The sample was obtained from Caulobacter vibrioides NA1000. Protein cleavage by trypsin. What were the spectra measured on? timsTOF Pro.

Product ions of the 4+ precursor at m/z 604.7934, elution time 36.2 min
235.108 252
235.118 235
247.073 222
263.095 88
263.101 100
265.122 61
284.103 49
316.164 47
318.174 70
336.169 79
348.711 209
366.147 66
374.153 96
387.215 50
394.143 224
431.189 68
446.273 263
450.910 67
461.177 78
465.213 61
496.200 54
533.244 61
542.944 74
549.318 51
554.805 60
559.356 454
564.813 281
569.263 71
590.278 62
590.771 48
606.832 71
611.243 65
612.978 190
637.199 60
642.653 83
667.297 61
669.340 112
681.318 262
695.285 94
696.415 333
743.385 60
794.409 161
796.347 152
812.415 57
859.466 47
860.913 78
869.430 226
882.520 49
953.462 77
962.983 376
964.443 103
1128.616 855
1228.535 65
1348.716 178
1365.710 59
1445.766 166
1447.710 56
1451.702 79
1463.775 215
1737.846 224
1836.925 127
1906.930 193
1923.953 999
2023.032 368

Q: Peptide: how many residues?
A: Length: 21 residues.

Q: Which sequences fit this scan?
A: MDFVSVNC[Carbamidomethyl]PHTPATYHLLSAR (confidence 99%)

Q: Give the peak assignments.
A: {"int(DF-CO)": 235.108, "int(PH)": 235.118, "b2": 247.073, "int(DF)": 263.101, "y3-NH3": 316.164, "int(PHT)": 336.169, "y6++": 348.711, "a3": 366.147, "b3": 394.143, "y4": 446.273, "int(C[Carbamidomethyl]PHT)": 496.200, "y5": 559.356, "y10++": 564.813, "y16+++": 612.978, "y6": 696.415, "y14++": 812.415, "y15-NH3++": 860.913, "y15++": 869.430, "y10": 1128.616, "y12-H2O": 1348.716, "y13-H2O": 1445.766, "y13": 1463.775, "y15": 1737.846, "y16": 1836.925, "y17-NH3": 1906.930, "y17": 1923.953, "y18": 2023.032}